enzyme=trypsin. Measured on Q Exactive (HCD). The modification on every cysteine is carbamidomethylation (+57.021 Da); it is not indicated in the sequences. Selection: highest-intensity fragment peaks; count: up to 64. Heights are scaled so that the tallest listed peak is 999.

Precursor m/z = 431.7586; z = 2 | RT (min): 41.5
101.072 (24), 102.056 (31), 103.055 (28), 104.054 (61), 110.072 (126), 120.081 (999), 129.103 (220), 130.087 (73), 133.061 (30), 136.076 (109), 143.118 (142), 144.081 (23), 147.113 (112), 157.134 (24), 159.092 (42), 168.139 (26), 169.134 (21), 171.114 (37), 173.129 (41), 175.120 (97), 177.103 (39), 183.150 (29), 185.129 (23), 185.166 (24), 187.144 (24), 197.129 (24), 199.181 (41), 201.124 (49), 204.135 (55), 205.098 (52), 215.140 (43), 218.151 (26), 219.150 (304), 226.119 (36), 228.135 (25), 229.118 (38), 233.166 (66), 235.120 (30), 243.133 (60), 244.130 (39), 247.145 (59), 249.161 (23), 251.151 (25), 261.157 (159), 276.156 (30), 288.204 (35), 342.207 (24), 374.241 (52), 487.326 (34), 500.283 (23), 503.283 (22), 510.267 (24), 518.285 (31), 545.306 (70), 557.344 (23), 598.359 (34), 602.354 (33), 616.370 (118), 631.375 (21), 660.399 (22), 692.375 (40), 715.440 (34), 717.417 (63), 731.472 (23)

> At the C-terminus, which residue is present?
Lysine, i.e. K.

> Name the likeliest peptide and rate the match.
FVELINK
Est. probability: 99%

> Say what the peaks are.
120.081: imm F; 219.150: a2; 129.103: y1-H2O; 261.157: y2; 616.370: y5; 147.113: y1; 130.087: y1-NH3; 243.133: int(EL); 247.145: b2; 374.241: y3; 201.124: int(VE-CO); 215.140: int(EL-CO); 244.130: y2-NH3; 229.118: int(VE); 715.440: y6; 598.359: y5-H2O; 487.326: y4; 602.354: b5; 102.056: imm E; 228.135: int(IN); 342.207: int(VEL)

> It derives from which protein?
Syntaxin-4 (STX4, Q12846), residues 134 to 140.